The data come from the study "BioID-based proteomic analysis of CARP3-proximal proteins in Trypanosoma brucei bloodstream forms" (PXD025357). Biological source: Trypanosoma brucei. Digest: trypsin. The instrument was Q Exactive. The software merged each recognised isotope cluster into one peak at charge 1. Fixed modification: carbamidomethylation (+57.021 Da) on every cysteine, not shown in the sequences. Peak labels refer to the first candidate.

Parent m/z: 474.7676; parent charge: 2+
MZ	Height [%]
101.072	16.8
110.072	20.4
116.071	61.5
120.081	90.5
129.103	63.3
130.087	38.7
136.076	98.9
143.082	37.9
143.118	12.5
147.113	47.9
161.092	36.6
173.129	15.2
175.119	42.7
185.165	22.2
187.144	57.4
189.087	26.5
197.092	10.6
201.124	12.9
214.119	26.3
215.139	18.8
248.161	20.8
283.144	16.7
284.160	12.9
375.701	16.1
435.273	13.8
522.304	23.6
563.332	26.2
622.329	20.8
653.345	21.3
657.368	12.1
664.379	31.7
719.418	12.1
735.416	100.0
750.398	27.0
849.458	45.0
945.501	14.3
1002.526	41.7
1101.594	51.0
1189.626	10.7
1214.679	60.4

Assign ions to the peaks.
101.072 -> Q immonium, 120.081 -> F immonium, 175.119 -> y1, 197.092 -> b2-NH3, 214.119 -> b2, 435.273 -> y3, 563.332 -> y4, 664.379 -> y5, 735.416 -> y6, 849.458 -> y7

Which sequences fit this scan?
1. VNATQFLR	confident